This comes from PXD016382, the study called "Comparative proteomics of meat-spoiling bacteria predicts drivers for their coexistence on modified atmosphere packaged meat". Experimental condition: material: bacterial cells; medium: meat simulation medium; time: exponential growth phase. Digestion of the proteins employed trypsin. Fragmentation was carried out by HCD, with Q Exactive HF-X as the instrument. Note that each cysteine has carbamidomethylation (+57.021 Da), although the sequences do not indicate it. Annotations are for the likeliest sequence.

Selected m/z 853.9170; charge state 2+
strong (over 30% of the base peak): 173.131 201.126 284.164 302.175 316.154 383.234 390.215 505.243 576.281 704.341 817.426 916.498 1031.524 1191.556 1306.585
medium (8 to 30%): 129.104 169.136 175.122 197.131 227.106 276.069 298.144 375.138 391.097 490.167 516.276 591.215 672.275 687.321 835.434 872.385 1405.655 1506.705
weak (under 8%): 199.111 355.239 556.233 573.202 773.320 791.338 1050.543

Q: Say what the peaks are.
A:
y1 175.122
y4 390.215
y5 505.243
y6 576.281
y7 704.341
y8 817.426
y9 916.498
y10 1031.524
y11 1191.556
y12 1306.585
y13 1405.655
y14 1506.705
b2 201.126
b3 302.175
b5 516.276
b7 791.338
y7-NH3 687.321
b3-H2O 284.164
b4-H2O 383.234
b7-H2O 773.320
b8-H2O 872.385
a2 173.131
int DC 276.069
int TVD-H2O 298.144
int TVD 316.154
int VDC 375.138
int DCD 391.097
int VDCD 490.167

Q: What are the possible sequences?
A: SITVDCDVIQADGGTR
Reliability: 99%
Lower-ranked matches: -

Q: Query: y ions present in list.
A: y1, y4, y5, y6, y7, y8, y9, y10, y11, y12, y13 and y14.

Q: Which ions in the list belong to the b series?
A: b2, b3, b5 and b7.

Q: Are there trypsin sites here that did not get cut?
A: Missed cleavages: none.